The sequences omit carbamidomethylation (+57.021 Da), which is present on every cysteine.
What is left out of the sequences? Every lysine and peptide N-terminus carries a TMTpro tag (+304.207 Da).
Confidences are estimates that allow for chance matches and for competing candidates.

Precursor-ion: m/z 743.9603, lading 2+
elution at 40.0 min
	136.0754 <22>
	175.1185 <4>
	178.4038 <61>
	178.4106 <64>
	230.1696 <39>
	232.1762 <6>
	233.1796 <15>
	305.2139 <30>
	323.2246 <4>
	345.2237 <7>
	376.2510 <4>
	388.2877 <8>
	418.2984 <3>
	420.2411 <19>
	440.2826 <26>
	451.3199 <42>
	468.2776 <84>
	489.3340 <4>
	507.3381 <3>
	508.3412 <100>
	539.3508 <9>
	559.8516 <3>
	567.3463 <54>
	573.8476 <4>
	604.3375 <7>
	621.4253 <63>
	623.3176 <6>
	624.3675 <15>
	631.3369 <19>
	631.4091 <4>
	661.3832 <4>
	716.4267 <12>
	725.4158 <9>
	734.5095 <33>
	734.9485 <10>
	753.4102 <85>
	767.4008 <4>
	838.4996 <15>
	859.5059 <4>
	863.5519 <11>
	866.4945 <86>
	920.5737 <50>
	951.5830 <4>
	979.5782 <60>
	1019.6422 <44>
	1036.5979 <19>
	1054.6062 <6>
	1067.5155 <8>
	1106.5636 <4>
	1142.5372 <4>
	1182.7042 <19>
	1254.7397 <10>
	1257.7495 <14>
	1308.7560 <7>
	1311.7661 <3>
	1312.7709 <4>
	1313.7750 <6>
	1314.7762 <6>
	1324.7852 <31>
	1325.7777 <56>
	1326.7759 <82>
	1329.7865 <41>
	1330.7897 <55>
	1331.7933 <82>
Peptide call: YVGEIIGK - very high, 99%
Theoretical neutral mass: 1485.9052 Da
Mass error: +0.6 ppm
Explained intensity: 54%
Bonds covered: 7 of 7
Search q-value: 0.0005
Observed mass: 1485.906 Da
Termini: one end was not made by the enzyme
Order taken from the database: none
Marked peaks:
ion	m/z
imm. Y	136.0754
whole tag	305.2139
a1	440.2826
y1	451.3199
b1	468.2776
y2	508.3412
a2	539.3508
b2	567.3463
y3	621.4253
b3	624.3675
a4	725.4158
y4	734.5095
p-18^2+	734.9485
b4	753.4102
a5	838.4996
y5	863.5519
b5	866.4945
y6	920.5737
a6	951.5830
b6	979.5782
y7	1019.6422
b7	1036.5979

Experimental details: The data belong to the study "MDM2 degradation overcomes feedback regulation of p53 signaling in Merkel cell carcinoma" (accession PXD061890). Sample from Homo sapiens. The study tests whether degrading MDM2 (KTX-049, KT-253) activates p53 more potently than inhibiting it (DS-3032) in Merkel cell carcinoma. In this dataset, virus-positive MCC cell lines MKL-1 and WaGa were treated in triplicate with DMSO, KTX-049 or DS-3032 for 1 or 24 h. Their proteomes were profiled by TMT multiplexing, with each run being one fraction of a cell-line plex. The protease used was trypsin. The instrument in this experiment was Orbitrap Fusion Lumos; ions were fragmented by HCD.